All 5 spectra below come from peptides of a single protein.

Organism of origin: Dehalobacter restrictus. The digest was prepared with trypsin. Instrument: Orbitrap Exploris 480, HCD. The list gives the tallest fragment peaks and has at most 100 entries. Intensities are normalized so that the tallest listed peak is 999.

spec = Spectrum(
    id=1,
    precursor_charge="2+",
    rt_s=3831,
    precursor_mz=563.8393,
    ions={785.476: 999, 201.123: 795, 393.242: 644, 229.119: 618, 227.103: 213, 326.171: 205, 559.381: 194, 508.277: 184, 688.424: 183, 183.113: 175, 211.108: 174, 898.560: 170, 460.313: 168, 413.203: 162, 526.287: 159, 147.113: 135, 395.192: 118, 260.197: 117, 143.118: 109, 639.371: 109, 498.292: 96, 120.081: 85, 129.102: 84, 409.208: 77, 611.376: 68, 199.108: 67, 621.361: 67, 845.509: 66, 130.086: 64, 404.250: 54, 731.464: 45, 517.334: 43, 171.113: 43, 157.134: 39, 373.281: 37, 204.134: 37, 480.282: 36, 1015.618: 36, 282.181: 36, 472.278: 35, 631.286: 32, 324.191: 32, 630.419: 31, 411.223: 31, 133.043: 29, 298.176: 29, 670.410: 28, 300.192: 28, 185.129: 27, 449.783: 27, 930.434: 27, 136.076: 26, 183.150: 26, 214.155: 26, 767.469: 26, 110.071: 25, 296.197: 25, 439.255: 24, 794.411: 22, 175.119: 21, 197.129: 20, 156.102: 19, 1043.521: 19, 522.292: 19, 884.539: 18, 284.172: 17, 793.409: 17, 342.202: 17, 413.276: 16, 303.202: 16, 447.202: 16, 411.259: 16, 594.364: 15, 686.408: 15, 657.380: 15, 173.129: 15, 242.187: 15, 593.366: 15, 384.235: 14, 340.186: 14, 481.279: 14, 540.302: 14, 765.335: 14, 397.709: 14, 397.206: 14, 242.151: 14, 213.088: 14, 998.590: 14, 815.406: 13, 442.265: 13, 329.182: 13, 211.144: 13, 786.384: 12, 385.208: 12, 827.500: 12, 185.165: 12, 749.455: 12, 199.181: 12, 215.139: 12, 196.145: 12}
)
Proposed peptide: EVLPEVSILK
Match confidence: 99%
Alternative assignments: none found
Explained peaks: 129.102: y1-H2O | 130.086: y1-NH3 | 147.113: y1 | 183.150: int. LP-CO | 199.108: int. PE-CO | 201.123: a2 | 211.108: b2-H2O | 211.144: int. LP | 227.103: int. PE | 229.119: b2 | 242.187: y2-H2O | 260.197: y2 | 282.181: int. VSI-H2O | 300.192: int. VSI | 324.191: b3-H2O | 326.171: int. PEV | 340.186: int. LPE | 342.202: b3 | 373.281: y3 | 384.235: y7-H2O^2 | 393.242: y7^2 | 411.259: a4 | 413.203: int. PEVS | 413.276: int. VSIL | 439.255: b4 | 449.783: y8^2 | 460.313: y4 | 526.287: int. PEVSI | 559.381: y5 | 639.371: int. PEVSIL | 670.410: y6-H2O | 688.424: y6 | 767.469: y7-H2O | 785.476: y7 | 898.560: y8

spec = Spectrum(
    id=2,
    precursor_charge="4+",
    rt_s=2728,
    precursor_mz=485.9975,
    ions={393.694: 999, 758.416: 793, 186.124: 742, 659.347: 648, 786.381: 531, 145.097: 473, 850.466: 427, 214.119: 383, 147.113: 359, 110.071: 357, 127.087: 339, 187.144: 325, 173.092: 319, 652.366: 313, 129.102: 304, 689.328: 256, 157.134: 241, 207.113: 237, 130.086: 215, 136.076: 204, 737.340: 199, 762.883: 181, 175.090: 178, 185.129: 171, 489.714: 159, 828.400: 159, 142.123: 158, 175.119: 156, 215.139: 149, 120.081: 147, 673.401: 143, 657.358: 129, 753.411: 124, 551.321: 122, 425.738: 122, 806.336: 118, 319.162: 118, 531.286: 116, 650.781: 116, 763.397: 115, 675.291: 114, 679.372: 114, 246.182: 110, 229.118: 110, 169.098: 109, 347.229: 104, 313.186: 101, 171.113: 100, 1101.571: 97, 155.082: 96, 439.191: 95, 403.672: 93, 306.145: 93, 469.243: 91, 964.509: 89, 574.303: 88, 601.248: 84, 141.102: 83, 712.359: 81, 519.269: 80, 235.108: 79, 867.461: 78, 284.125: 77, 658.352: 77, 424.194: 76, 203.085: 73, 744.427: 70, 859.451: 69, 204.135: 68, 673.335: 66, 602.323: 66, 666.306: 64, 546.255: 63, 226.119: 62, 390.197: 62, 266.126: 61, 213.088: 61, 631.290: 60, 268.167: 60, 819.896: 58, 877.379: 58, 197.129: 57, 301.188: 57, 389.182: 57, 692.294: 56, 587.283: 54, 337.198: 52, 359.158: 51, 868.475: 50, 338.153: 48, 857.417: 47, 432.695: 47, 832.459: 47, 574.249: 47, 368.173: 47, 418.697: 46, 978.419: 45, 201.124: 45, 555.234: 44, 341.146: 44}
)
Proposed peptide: ITAMTGHQHNPTTGFTVK
Match confidence: 99%
Alternative assignments: none found
Explained peaks: 110.071: imm(H) | 120.081: imm(F) | 129.102: y1-H2O | 130.086: y1-NH3 | 147.113: y1 | 187.144: a2 | 197.129: b2-H2O | 215.139: b2 | 246.182: y2 | 268.167: b3-H2O | 306.145: int. TGF | 347.229: y3 | 424.194: int. TGHQ | 425.738: y8^2 | 546.255: b10^2 | 551.321: y5 | 652.366: y6 | 712.359: y13^2 | 753.411: y7 | 762.883: y14^2 | 819.896: y15-NH3^2 | 828.400: y15^2 | 832.459: y8-H2O | 850.466: y8 | 964.509: y9 | 1101.571: y10

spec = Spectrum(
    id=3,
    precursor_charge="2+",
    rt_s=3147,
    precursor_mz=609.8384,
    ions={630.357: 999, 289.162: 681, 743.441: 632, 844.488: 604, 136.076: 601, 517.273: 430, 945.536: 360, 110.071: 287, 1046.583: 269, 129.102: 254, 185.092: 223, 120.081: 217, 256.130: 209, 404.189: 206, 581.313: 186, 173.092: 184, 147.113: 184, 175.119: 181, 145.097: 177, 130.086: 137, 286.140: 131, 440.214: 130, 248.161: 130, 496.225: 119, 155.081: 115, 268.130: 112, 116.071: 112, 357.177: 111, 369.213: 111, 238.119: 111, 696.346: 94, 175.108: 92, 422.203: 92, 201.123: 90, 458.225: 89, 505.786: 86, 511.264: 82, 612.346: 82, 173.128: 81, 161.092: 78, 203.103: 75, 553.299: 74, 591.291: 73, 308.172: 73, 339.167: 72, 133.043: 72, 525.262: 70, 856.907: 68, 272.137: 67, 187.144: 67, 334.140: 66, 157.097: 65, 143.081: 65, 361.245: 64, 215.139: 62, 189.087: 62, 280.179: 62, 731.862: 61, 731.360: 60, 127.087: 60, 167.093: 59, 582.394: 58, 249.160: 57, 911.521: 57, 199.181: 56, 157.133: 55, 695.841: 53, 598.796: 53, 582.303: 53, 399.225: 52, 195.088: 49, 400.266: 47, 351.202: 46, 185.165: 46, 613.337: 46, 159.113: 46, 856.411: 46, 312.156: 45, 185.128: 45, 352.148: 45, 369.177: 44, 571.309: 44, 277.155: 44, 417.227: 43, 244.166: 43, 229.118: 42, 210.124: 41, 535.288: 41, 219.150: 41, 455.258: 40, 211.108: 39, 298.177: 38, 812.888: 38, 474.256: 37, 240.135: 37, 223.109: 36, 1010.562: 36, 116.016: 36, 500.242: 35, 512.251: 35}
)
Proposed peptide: ATTTTIILDNR
Match confidence: 99%
Alternative assignments: none found
Explained peaks: 145.097: a2 | 155.081: b2-H2O | 173.092: b2 | 175.108: int. TT-CO | 175.119: y1 | 185.092: int. TT-H2O | 187.144: int. TI-CO | 201.123: int. LD-CO | 203.103: int. TT | 215.139: int. TI | 229.118: int. LD | 256.130: b3-H2O | 272.137: y2-NH3 | 289.162: y2 | 357.177: b4-H2O | 404.189: y3 | 458.225: b5-H2O | 500.242: y4-NH3 | 517.273: y4 | 571.309: b6-H2O | 612.346: y5-H2O | 613.337: y5-NH3 | 630.357: y5 | 743.441: y6 | 844.488: y7 | 945.536: y8 | 1046.583: y9

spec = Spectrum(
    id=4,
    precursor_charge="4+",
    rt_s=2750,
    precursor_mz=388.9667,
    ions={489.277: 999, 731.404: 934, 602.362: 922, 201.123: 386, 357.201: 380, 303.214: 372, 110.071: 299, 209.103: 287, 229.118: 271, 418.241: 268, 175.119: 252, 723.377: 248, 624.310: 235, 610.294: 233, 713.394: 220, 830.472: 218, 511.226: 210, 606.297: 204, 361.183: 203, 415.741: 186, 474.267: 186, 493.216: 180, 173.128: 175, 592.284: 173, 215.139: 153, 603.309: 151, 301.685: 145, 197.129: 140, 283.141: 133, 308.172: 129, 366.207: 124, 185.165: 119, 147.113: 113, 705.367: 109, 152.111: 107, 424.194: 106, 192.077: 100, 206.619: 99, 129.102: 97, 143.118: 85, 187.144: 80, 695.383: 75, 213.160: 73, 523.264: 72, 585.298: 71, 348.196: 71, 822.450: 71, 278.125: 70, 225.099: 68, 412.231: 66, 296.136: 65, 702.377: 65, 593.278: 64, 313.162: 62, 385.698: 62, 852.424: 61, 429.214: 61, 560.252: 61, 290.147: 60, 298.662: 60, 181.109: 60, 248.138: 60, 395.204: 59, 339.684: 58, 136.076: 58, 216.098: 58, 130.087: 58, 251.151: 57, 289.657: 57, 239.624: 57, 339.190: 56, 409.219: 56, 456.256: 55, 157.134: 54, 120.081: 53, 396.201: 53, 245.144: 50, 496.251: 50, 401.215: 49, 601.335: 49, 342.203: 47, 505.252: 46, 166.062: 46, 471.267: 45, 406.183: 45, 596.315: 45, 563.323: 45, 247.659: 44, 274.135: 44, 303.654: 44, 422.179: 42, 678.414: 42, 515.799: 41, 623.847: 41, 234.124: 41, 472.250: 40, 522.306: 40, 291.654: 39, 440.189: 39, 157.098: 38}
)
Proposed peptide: VAHSQSLVELADRK
Match confidence: 99%
Alternative assignments: none found
Explained peaks: 110.071: imm(H) | 129.102: y1-H2O | 130.087: y1-NH3 | 143.118: a2 | 147.113: y1 | 152.111: y2^2 | 173.128: int. SL-CO | 181.109: int. AH-CO | 185.165: int. LV-CO | 201.123: int. SL | 209.103: int. AH | 213.160: int. LV | 216.098: int. SQ | 225.099: int. HS | 229.118: int. VE | 245.144: y4^2 | 278.125: int. AHS-H2O | 296.136: int. AHS | 301.685: y5^2 | 303.214: y2 | 308.172: b3 | 342.203: int. LVE | 357.201: y6-H2O^2 | 366.207: y6^2 | 395.204: b4 | 401.215: y3-NH3 | 415.741: y7^2 | 418.241: y3 | 424.194: int. AHSQ | 440.189: int. HSQS | 456.256: int. LADR | 471.267: y4-H2O | 472.250: y4-NH3 | 489.277: y4 | 505.252: b5-H2O | 515.799: y9^2 | 523.264: b5 | 592.284: b6-H2O | 602.362: y5 | 610.294: b6 | 695.383: a7 | 705.367: b7-H2O | 713.394: y6-H2O | 723.377: b7 | 731.404: y6 | 822.450: b8 | 830.472: y7

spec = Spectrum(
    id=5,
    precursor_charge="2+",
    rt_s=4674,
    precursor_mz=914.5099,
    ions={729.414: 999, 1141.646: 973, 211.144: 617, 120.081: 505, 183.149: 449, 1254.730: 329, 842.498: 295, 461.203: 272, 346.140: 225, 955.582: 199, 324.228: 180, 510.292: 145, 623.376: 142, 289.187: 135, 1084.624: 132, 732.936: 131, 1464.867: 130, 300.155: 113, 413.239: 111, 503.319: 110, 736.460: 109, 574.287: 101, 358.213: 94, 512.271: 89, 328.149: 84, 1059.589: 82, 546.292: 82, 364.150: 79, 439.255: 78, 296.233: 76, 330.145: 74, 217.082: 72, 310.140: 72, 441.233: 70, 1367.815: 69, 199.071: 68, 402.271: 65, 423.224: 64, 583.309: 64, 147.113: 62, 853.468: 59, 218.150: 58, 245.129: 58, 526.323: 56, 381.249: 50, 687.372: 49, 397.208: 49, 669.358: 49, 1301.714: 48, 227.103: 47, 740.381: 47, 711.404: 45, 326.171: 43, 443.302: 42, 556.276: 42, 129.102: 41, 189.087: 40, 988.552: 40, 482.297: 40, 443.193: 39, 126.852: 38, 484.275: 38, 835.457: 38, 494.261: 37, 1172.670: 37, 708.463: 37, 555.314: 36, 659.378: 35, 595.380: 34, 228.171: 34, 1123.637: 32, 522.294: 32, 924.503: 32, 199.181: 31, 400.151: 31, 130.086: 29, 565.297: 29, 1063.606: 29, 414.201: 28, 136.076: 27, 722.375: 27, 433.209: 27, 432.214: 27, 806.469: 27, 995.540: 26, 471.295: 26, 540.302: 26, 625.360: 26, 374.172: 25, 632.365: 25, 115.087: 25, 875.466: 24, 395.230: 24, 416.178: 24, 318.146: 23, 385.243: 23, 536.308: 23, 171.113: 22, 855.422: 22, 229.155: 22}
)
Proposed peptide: DTFPLIGELLPETIAAK
Match confidence: 99%
Alternative assignments: none found
Explained peaks: 120.081: imm(F) | 129.102: y1-H2O | 130.086: y1-NH3 | 147.113: y1 | 171.113: int. IG | 183.149: int. PL-CO | 189.087: a2 | 199.071: b2-H2O | 211.144: int. PL | 217.082: b2 | 218.150: y2 | 227.103: int. PE | 245.129: int. FP | 289.187: y3 | 300.155: int. IGE | 310.140: int. PET-H2O | 324.228: int. PLI | 328.149: int. PET | 346.140: b3-H2O | 358.213: int. FPL | 364.150: b3 | 381.249: int. PLIG | 385.243: y4-NH3 | 402.271: y4 | 413.239: y8-NH3^2 | 433.209: a4 | 441.233: int. LPET | 443.193: b4-H2O | 461.203: b4 | 471.295: int. FPLI | 503.319: y5 | 510.292: int. PLIGE | 512.271: int. PETIA | 546.292: a5 | 556.276: b5-H2O | 574.287: b5 | 583.309: int. PETIAA | 623.376: int. PLIGEL | 632.365: y6 | 659.378: a6 | 669.358: b6-H2O | 687.372: b6 | 711.404: y7-H2O | 729.414: y7 | 732.936: y14^2 | 806.469: y15^2 | 842.498: y8 | 855.422: b8-H2O | 955.582: y9 | 1084.624: y10 | 1123.637: y11-H2O | 1141.646: y11 | 1254.730: y12 | 1367.815: y13 | 1464.867: y14

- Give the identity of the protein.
  Indolepyruvate oxidoreductase subunit IorA (iorA, A0A857DFS6).

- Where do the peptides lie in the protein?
  VAHSQSLVELADRK (162-175), EVLPEVSILK (243-252), DTFPLIGELLPETIAAK (299-315), ATTTTIILDNR (436-446), ITAMTGHQHNPTTGFTVK (447-464).

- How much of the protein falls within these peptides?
  12% of the protein: 70 of 587 residues.